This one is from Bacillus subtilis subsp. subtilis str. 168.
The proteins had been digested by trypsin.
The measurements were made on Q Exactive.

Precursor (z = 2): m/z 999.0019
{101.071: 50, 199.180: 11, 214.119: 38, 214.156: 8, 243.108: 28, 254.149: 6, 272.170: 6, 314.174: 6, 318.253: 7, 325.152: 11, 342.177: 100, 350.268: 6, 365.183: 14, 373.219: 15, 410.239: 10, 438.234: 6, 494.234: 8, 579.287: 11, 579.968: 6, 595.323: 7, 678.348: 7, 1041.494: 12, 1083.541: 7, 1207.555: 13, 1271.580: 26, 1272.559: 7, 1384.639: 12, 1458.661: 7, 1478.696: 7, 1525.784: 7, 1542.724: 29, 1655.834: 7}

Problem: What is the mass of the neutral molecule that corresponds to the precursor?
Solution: Evaluating 2 × (m/z − 1.00728) gives 1995.989 Da.

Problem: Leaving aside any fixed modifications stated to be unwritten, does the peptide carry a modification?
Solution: Modified: yes (oxidation on M16).

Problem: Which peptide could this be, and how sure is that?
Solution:
1) VNQIGTLTETFDAIEM(ox)AK: 99%

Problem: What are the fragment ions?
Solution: 101.07 immonium Q, 214.12 b2, 243.11 internal-NQ, 325.15 b3-17, 342.18 b3, 365.18 y3, 438.23 b4-17, 494.23 y4, 595.32 b6-18, 678.35 y6, 1041.49 y9, 1271.58 y11, 1384.64 y12, 1542.72 y14, 1655.83 y15

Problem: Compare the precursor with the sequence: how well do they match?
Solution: Using the theoretical m/z of 998.9984, one obtains an error of +3.5 ppm.

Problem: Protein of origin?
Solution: Enolase (eno, P37869), residues 340 to 357.

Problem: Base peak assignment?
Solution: That's b3 at m/z 342.177, in other words the first 3 residues (VNQ), charge 1+.